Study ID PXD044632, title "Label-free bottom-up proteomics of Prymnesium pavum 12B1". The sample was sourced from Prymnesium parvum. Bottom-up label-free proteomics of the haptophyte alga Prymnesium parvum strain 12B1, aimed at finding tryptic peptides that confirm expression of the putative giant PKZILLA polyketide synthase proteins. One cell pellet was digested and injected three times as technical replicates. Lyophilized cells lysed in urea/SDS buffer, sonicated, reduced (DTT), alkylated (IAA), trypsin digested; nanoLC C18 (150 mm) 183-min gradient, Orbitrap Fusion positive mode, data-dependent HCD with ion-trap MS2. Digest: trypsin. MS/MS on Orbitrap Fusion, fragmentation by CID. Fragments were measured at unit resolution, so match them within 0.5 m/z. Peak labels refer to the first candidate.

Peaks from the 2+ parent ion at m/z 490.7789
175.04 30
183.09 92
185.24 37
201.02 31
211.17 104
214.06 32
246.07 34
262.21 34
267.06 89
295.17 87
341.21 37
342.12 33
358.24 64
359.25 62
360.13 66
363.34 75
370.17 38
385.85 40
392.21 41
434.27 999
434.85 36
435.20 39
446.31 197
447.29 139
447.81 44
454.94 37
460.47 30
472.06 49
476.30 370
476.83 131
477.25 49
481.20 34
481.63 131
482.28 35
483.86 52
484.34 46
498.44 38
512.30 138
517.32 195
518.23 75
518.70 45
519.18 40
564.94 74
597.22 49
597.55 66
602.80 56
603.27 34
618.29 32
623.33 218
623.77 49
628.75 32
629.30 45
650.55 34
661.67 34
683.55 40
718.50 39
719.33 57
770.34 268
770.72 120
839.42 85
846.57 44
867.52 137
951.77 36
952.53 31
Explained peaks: a2 183.09, b2 211.17, y2 262.21, b3 358.24, y3 363.34, y7^2+ 434.27, y4 476.30, precursor-H2O^2+ 481.63, b5 618.29, y5 623.33, y6 770.34, y7 867.52
ID: IPFFLTSR, 99%
Mods: none | Elemental formula: C48H73N11O11 | Calculated monoisotopic mass: 979.5491 Da | Cleavages seen: 6 of 7 | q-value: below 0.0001